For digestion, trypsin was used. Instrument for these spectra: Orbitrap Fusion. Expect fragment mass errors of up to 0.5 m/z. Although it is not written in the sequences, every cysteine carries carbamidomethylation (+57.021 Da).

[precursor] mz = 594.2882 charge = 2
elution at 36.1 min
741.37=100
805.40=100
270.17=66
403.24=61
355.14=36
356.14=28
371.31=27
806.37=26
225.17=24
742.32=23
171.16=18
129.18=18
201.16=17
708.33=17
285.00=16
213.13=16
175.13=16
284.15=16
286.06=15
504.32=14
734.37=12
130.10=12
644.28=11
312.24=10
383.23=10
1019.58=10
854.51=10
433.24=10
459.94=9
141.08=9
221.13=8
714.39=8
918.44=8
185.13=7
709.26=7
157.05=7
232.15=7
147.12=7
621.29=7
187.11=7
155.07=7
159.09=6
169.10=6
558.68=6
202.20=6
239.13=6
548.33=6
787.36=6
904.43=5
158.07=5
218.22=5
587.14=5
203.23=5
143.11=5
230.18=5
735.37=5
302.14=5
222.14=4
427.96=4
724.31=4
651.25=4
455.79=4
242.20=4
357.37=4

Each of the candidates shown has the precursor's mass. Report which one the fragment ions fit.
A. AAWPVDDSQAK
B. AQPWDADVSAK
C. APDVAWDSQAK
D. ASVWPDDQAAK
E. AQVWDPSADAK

Choice C (APDVAWDSQAK). Number of matched b and y ions: 6 for A, 3 for B, 13 for C, 4 for D and 3 for E.

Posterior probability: 0.99
Labelled peaks: {"y1-H2O": 129.18, "a2": 141.08, "y1": 147.12, "imm. W": 159.09, "b2": 169.10, "y2-NH3": 201.16, "y2": 218.22, "b3": 284.15, "a4": 355.14, "b4": 383.23, "y7++": 403.24, "y4": 433.24, "y5": 548.33, "y6": 734.37, "y6 M+1": 735.37, "y7-H2O": 787.36, "y7": 805.40, "y7 M+1": 806.37, "y8": 904.43, "y9": 1019.58}